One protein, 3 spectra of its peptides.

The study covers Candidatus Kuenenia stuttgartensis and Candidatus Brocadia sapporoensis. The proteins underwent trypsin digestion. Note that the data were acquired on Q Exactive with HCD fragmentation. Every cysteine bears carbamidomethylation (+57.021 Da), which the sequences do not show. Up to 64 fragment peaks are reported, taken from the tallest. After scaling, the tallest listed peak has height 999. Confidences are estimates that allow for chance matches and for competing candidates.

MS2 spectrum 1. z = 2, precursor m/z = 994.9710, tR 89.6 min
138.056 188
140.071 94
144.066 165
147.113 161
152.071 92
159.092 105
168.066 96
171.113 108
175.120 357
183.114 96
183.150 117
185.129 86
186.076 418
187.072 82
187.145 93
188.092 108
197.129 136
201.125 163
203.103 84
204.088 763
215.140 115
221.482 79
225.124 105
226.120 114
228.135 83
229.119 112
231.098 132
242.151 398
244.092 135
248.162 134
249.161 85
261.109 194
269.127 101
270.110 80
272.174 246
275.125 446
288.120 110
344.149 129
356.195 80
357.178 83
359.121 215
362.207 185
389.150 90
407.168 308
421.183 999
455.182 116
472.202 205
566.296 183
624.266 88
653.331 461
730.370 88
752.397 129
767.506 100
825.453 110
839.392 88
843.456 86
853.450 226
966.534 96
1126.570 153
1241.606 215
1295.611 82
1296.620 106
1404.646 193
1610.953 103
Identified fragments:
147.113: y1
248.162: y2
362.207: y3
566.296: y5
653.331: y6
752.397: y7
853.450: y8
966.534: y9
1126.570: y10
1241.606: y11
1404.646: y12
242.151: b2
357.178: b3
472.202: b4
225.124: b2-NH3
455.182: b4-NH3
344.149: internal DDL
359.121: internal QDD
389.150: internal DCI
Peptide candidates:
  LQDDLYDCITVSGFNTK (prob. 99%)

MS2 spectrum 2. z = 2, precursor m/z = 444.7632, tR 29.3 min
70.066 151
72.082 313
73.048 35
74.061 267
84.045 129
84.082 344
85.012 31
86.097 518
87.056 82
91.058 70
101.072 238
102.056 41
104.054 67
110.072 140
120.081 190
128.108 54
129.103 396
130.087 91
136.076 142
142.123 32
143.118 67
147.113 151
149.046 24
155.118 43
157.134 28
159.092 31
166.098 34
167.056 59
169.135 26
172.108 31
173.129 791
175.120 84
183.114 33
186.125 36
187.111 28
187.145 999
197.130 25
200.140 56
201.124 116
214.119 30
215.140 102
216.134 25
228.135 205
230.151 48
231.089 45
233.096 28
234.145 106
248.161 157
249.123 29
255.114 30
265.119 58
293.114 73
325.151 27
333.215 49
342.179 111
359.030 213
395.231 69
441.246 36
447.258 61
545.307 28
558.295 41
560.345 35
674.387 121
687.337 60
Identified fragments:
147.113: y1
234.145: y2
333.215: y3
447.258: y4
560.345: y5
674.387: y6
215.140: b2
129.103: y1-H2O
130.087: y1-NH3
216.134: y2-H2O
197.130: b2-H2O
74.061: a1
187.145: a2
342.179: internal NLN
441.246: internal NLNV
72.082: imm V
84.082: imm K-NH3
86.097: imm L/I
87.056: imm N
Peptide candidates:
  TLNLNVSK (prob. 99%)

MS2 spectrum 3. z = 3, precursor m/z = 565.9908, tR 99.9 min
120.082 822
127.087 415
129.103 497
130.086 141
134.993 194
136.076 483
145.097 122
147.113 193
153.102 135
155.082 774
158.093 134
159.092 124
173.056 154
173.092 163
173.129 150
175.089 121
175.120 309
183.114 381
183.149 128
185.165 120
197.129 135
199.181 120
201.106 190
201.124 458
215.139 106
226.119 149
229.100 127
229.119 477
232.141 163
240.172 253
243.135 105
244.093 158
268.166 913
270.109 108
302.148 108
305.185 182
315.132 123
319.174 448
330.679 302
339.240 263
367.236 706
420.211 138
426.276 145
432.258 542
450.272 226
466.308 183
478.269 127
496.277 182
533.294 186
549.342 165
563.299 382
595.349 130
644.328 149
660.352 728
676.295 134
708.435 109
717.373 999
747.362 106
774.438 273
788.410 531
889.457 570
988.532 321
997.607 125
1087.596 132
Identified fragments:
175.120: y1
232.141: y2
319.174: y3
432.258: y4
563.299: y5
660.352: y6
330.679: y6 2+
717.373: y7
788.410: y8
889.457: y9
988.532: y10
1087.596: y11
229.119: b2
496.277: b5
708.435: b7
158.093: y1-NH3
302.148: y3-NH3
478.269: b5-H2O
201.124: a2
226.119: internal AGP
268.166: internal IPG
367.236: internal PGIV
Peptide candidates:
  LDIPGIVVTAGPMISGR (prob. 99%)

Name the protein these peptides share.
Dihydroxy-acid dehydratase (IlvD, Q1Q7H4, Kuenenia stuttgartiensis).

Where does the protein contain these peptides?
LDIPGIVVTAGPMISGR (135-151), LQDDLYDCITVSGFNTK (330-346), TLNLNVSK (506-513).

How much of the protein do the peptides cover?
42 of the 554 residues, or 8%.